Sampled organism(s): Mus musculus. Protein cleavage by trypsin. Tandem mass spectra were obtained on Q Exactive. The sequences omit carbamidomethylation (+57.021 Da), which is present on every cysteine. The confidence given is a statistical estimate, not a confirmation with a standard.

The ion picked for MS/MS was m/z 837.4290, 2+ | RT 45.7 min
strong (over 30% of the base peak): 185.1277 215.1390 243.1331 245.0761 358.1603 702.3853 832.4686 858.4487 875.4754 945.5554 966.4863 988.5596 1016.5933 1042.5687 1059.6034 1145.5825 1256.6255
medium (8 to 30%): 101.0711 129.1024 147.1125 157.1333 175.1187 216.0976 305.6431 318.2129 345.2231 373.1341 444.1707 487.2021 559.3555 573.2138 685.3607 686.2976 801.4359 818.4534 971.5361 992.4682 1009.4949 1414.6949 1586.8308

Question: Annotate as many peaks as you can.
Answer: 147.1125 -> y1 +K; 318.2129 -> y2 +K(carb); 559.3555 -> y4 +LQ; 818.4534 -> y6 +MQ; 875.4754 -> y7 +G; 988.5596 -> y8 +L; 1059.6034 -> y9 +A; 243.1331 -> b2 +IE; 358.1603 -> b3 +D; 487.2021 -> b4 +E; 686.2976 -> b6 +QA; 129.1024 -> y1-H2O; 858.4487 -> y7-NH3; 971.5361 -> y8-NH3; 1042.5687 -> y9-NH3; 1414.6949 -> y12-NH3; 215.1390 -> a2; 157.1333 -> internal AL-CO; 185.1277 -> internal AL; 245.0761 -> internal ED; 373.1341 -> internal DEQ; 444.1707 -> internal DEQA; 101.0711 -> Q immonium

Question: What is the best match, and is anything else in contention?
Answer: IEDEQALGMQLQK(carb)K (90%)